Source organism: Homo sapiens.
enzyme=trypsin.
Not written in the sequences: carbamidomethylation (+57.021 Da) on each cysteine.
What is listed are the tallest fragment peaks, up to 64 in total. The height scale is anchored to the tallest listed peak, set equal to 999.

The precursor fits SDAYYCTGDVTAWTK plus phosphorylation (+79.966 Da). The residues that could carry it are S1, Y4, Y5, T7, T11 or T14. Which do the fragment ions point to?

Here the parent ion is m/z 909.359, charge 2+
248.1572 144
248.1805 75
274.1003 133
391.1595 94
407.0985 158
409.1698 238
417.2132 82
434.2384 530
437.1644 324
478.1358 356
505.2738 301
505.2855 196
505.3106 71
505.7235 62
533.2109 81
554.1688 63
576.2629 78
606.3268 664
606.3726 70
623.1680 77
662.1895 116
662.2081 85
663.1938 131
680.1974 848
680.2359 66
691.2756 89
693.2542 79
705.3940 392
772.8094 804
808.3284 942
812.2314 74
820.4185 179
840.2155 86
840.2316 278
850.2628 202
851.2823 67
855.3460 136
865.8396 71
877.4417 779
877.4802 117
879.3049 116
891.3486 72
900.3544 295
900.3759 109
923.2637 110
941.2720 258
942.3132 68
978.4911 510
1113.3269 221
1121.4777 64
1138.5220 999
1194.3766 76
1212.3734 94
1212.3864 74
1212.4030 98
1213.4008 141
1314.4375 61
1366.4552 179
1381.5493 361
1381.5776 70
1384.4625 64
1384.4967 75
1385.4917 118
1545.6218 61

The site of modification is Y5; the peptide is SDAYY[+79.9663]CTGDVTAWTK. On the basis of b4 at 437.1644, y11++ at 691.2756 and y11 at 1381.5493, the site that fits is Y5, not Y4. The signal assigned to b5 at 680.1974, y9 at 978.4911 and y10 at 1138.5220 is compatible with Y5 and not with T7. The fragment evidence, y12++ at 772.8094, y13++ at 808.3284 and y11 at 1381.5493, agrees with Y5 but not with S1.

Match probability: 99%
Ions assigned: {"248.1572": "y2", "274.1003": "b3", "407.0985": "internal YY[+79.9663]", "409.1698": "a4", "417.2132": "y3-NH3", "434.2384": "y3", "437.1644": "b4", "478.1358": "internal AYY[+79.9663]", "505.2738": "y4", "606.3268": "y5", "662.1895": "b5-H2O", "680.1974": "b5", "691.2756": "y11++", "705.3940": "y6", "772.8094": "y12++", "808.3284": "y13++", "812.2314": "a6", "820.4185": "y7", "840.2316": "b6", "865.8396": "y14++", "877.4417": "y8", "900.3544": "precursor-H2O++", "923.2637": "b7-H2O", "941.2720": "b7", "978.4911": "y9", "1113.3269": "b9", "1121.4777": "y10-NH3", "1138.5220": "y10", "1194.3766": "b10-H2O", "1212.3864": "b10", "1366.4552": "b12-H2O", "1381.5493": "y11", "1384.4625": "b12"}